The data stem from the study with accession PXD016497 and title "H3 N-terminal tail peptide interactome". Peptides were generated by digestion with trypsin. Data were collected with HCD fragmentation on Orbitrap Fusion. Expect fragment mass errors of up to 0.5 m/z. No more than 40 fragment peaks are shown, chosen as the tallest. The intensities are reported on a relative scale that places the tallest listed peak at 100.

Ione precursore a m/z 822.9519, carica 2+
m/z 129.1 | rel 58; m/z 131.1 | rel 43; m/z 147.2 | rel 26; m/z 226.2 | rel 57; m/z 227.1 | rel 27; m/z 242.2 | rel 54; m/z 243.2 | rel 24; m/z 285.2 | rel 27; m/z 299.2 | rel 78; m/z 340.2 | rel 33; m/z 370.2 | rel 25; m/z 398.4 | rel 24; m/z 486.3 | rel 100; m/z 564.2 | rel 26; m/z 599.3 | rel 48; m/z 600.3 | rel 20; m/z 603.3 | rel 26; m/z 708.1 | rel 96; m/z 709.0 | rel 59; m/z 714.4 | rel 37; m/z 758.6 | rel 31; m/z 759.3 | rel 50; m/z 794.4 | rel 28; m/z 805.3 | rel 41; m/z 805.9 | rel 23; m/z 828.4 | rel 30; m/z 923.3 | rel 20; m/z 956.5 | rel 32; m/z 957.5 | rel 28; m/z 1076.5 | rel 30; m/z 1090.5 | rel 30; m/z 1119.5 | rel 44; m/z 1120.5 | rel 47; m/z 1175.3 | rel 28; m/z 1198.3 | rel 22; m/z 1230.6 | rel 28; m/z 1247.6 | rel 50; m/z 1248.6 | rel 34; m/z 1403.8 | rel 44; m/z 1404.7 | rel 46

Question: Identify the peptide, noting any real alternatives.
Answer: LQGVQYEIDLPNKK, probability 99%

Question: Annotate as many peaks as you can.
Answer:
y4	486.3
b3	299.2
y1-H2O	129.1
b2	242.2
y10	1247.6
y5	599.3
y12 13C	1404.7
y12	1403.8
y9	1119.5
y6	714.4
y10 13C	1248.6
y8	956.5
y10-NH3	1230.6
y1	147.2
a4	370.2
b4	398.4
y5 13C	600.3

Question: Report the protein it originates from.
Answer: Copper transport protein ATOX1 (XELAEV_18019975mg, A0A974HQK6), residues 104 to 117; it is shared, with other genes numbering 1.